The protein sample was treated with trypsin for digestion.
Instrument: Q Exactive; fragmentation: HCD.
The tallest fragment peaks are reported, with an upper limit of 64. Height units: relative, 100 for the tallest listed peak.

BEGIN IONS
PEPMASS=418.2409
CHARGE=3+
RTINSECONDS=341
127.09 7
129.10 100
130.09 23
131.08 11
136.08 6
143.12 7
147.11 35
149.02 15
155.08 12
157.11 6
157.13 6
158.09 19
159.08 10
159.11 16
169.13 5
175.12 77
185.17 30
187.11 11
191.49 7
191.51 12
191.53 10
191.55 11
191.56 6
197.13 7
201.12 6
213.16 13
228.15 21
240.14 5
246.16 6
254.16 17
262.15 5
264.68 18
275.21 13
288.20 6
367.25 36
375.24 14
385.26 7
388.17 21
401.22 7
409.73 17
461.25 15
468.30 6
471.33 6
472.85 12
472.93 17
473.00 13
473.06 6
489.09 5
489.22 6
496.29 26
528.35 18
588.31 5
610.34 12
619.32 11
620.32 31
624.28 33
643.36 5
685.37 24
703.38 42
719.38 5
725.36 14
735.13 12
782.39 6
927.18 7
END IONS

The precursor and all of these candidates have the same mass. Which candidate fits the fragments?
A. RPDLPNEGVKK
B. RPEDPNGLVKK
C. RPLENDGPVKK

Answer: C
Looking at matched b and y ions, we get 3 for A, 3 for B and 11 for C.

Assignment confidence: 99%
Ion assignments: y1 (147.11); y2 (275.21); y4 (471.33); y5 (528.35); y5 2+ (264.68); b2 (254.16); b3 (367.25); b4 (496.29); b5 (610.34); b6 (725.36); b7 (782.39); y1-H2O (129.10); y1-NH3 (130.09); b3-H2O 2+ (175.12); b4-NH3 2+ (240.14); a4 (468.30)